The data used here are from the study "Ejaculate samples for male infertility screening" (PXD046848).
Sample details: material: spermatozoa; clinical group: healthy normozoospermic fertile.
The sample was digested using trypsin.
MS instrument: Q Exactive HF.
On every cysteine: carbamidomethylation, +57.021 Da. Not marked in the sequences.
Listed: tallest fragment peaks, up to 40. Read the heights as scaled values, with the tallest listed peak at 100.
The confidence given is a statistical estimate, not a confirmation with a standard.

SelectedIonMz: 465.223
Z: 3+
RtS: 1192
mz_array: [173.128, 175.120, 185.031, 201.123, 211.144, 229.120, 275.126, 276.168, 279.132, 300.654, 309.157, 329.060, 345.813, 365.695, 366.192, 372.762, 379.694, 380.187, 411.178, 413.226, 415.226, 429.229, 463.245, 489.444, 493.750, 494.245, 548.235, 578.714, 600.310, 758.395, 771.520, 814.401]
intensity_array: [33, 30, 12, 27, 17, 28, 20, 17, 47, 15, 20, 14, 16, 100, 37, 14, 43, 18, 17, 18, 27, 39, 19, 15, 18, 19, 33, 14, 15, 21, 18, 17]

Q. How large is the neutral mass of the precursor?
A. Using (m/z − 1.00728) × 3, the mass is 1392.647 Da.

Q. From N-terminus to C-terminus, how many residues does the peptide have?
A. It contains 11 residues.

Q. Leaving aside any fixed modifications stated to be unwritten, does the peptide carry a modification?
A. No.

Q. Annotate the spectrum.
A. 279.132 = y2; 379.694 = b6++; 411.178 = b3; 429.229 = b7++; 493.750 = b8++; 548.235 = b4

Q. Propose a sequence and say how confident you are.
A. LCHHPIVEEPY
Certainty: 99%

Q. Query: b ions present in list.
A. b3, b4, b6, b7 and b8.